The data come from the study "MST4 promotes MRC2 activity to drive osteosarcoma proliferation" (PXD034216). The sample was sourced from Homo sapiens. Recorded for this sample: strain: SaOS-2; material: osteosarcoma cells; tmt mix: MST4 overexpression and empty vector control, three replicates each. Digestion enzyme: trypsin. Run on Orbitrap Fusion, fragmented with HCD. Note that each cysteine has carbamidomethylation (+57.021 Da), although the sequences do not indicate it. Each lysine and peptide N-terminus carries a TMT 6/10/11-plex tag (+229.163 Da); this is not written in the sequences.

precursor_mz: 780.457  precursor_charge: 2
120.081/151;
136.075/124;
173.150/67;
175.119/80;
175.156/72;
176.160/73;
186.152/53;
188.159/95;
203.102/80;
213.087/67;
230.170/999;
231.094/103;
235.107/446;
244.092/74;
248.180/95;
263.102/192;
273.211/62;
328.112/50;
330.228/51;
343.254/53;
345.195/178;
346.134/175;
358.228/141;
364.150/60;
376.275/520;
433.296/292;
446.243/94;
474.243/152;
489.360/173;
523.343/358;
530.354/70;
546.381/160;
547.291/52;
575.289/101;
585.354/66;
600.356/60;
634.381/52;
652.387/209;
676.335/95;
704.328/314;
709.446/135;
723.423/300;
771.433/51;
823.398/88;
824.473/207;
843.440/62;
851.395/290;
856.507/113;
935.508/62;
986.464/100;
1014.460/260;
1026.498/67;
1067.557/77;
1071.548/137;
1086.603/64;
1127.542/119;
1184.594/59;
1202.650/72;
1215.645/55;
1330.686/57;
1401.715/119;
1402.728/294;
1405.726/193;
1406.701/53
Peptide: QLENELDLK [0.90]
Chemical formula: C63[13C]8H120N14[15N]2O22
Theoretical neutral mass: 1558.8972 Da
Bond coverage: 5 of 8
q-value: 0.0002
Measured neutral mass: 1558.899 Da
Residues whose order the peaks leave open: L2-E3, N4-E5, L6-D7
Matched peaks: 230.170 [intact tag], 358.228 [b1], 376.275 [y1], 489.360 [y2], 600.356 [b3], 843.440 [b5], 1071.548 [b7]